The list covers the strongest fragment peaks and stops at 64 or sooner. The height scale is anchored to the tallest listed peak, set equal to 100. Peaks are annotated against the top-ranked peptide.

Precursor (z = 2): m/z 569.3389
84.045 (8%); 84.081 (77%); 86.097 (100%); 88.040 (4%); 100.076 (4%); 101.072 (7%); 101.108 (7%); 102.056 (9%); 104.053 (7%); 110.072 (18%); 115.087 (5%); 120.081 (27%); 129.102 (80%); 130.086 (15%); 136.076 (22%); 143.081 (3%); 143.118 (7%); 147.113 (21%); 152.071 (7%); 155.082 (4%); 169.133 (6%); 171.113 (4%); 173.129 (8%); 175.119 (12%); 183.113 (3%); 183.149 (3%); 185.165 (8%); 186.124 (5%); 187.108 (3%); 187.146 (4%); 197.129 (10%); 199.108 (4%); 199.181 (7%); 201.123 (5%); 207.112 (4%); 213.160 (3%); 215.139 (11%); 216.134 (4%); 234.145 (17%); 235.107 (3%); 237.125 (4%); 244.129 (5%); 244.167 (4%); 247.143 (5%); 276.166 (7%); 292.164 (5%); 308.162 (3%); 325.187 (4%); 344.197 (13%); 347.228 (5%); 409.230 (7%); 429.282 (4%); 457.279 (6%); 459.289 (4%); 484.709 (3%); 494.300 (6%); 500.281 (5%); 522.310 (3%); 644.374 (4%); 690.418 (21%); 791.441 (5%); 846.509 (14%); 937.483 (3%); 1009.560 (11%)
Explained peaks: 147.113 y1 +K, 234.145 y2 +S, 347.228 y3 +I, 494.300 y4 +F, 690.418 y6 +PV, 846.509 y8 +GV, 1009.560 y9 +Y, 292.164 b2 +KY, 644.374 b6, 791.441 b7 +F, 129.102 y1-H2O, 130.086 y1-NH3, 216.134 y2-H2O, 101.108 a1, 344.197 int PVF, 457.279 int PVFI, 84.081 Imm-K-NH3, 86.097 Imm-L/I, 120.081 Imm-F, 136.076 Imm-Y
Possible sequences: {"KYGVPVFISK": "99%"}
Precursor mass error: +3.4 ppm | Matched intensity: 65% | Bonds covered: 7 of 9 | Organism: Anaerostipes caccae

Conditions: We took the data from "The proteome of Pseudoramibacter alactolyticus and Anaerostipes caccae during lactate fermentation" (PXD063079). The study covers Anaerostipes caccae and Pseudoramibacter alactolyticus. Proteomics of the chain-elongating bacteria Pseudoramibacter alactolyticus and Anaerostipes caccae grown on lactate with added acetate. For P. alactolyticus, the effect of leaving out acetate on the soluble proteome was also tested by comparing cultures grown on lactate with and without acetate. Experimental condition: material: cells; time: mid-exponential phase. The sample was digested using trypsin. Instrument: Q Exactive; fragmentation: HCD.